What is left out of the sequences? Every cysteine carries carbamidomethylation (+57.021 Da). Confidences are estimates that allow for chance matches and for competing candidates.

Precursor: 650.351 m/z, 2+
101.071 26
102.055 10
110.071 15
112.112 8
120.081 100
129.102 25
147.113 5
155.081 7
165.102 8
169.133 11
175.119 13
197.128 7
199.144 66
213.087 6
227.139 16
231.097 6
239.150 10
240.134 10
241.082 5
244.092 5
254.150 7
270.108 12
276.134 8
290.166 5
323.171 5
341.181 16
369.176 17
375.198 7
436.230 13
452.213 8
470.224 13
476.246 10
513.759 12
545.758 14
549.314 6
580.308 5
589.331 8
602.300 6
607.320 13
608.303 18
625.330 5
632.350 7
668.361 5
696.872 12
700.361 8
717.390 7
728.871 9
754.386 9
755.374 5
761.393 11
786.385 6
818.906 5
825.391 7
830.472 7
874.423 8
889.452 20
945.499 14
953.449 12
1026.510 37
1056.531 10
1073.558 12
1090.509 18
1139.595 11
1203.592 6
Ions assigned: {"imm. Q": 101.07, "y1-18": 129.10, "y1": 147.11, "a2": 199.14, "b2": 227.14, "y3": 375.20, "b4-18": 452.21, "b4": 470.22, "y4": 476.25, "y5": 589.33, "y6-17": 700.36, "y6": 717.39, "y7": 830.47, "y8": 945.50, "y9-17": 1056.53, "y9": 1073.56}
Best candidate: (+26.02)-SLQDLQLTNNK [possible]
Measured neutral mass: 1298.687 Da

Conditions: In terms of species, the sample is from Mus musculus. The sample: material: blood plasma. The protein sample was treated with trypsin for digestion. Fragmented using HCD.